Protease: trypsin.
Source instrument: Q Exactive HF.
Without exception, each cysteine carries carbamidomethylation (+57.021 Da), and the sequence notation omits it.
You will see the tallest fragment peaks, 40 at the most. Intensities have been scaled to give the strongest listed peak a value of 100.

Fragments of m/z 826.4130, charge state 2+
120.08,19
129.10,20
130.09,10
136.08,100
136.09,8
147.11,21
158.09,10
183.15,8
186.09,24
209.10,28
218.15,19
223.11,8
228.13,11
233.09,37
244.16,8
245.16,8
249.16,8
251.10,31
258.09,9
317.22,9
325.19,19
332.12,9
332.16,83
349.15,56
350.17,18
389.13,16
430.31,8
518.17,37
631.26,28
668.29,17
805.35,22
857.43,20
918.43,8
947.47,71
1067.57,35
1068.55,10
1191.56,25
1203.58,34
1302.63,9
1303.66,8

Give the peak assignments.
147.11 → y1 +K
218.15 → y2 +A
317.22 → y3 +V
430.31 → y4 +I
947.47 → y8
1203.58 → y11 +GAQ
1302.63 → y12 +V
251.10 → b2 +YS
350.17 → b3 +V
129.10 → y1-18
130.09 → y1-17
233.09 → b2-18
332.16 → b3-18
223.11 → a2
228.13 → int(VGA)
258.09 → int(PC)
389.13 → int(PCM)
518.17 → int(PCME)
631.26 → int(PCMEI)
136.08 → imm. Y

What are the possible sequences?
1. YSVVGAQPCMEIVAK, probability 0.99

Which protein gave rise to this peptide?
anthranilate synthase (LOC100783691, I1NF54), residues 102 to 116.

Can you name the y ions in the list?
y1, y2, y3, y4, y8, y11 and y12.